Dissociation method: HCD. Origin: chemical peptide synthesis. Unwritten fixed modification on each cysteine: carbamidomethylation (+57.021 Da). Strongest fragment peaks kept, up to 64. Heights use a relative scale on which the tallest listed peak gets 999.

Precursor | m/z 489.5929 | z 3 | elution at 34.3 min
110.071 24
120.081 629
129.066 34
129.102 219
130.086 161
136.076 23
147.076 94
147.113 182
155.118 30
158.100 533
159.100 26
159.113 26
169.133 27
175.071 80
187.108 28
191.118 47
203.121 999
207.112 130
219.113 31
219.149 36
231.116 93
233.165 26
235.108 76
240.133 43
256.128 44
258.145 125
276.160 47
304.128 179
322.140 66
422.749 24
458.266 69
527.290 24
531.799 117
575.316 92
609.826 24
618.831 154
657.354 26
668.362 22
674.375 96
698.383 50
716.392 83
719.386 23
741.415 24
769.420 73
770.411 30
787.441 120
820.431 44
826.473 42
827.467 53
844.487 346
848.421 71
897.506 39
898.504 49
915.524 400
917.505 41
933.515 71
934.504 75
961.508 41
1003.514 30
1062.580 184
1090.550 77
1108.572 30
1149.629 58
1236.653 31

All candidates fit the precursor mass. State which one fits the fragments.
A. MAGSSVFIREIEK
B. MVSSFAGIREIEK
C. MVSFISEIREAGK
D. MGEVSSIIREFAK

MVSSFAGIREIEK, choice B.

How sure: 0.99
Peak assignments: 147.113 (y1); 674.375 (y5); 844.487 (y7); 422.749 (y7++); 915.524 (y8); 458.266 (y8++); 531.799 (y9++); 1149.629 (y10); 575.316 (y10++); 1236.653 (y11); 618.831 (y11++); 668.362 (y12++); 231.116 (b2); 129.102 (y1-H2O); 130.086 (y1-NH3); 258.145 (y2-H2O); 657.354 (y5-NH3); 826.473 (y7-H2O); 827.467 (y7-NH3); 897.506 (y8-H2O); 898.504 (y8-NH3); 609.826 (y11-H2O++); 203.121 (a2); 129.066 (int AG); 147.076 (int SS-CO); 159.113 (int VS-CO); 175.071 (int SS); 187.108 (int VS); 191.118 (int FA-CO); 207.112 (int SF-CO); 219.113 (int FA); 235.108 (int SF); 304.128 (int SSF-H2O); 322.140 (int SSF); 120.081 (Imm-F)